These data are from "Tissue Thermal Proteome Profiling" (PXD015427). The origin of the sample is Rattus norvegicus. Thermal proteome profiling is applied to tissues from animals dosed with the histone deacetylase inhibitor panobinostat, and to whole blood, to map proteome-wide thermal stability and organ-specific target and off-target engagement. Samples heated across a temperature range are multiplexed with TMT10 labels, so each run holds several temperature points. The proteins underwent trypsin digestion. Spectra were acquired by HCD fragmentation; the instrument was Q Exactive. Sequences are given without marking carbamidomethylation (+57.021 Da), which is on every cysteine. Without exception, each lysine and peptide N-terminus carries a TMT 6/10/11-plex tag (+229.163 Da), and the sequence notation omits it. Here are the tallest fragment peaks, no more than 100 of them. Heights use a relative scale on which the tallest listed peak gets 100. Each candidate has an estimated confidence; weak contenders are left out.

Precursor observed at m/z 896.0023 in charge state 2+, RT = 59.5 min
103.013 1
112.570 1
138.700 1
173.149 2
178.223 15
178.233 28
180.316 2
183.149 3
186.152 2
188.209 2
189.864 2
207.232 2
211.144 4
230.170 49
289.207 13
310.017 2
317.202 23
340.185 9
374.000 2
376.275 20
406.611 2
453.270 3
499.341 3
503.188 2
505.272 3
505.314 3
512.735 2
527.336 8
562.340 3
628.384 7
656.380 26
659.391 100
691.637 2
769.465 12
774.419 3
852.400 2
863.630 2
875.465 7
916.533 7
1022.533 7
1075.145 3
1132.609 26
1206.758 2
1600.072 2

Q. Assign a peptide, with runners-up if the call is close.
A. SPLELFTDPGEK
P(correct): 99%

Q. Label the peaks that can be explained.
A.
* 183.149 = internal PL-CO
* 211.144 = internal PL
* 230.170 = tag ion
* 289.207 = a1
* 317.202 = b1
* 340.185 = internal PLE
* 376.275 = y1
* 453.270 = internal PLEL
* 499.341 = a3
* 505.314 = y2
* 527.336 = b3
* 562.340 = y3
* 628.384 = a4
* 656.380 = b4
* 659.391 = y4
* 769.465 = b5
* 774.419 = y5
* 875.465 = y6
* 916.533 = b6
* 1022.533 = y7
* 1132.609 = b8

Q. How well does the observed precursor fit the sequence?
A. A theoretical m/z of 896.0007 puts the error at +1.8 ppm.

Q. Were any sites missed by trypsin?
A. Missed cleavages: none.

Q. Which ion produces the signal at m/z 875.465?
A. The m/z 875.465 peak is y6, meaning the last 6 residues (TDPGEK), charge 1+.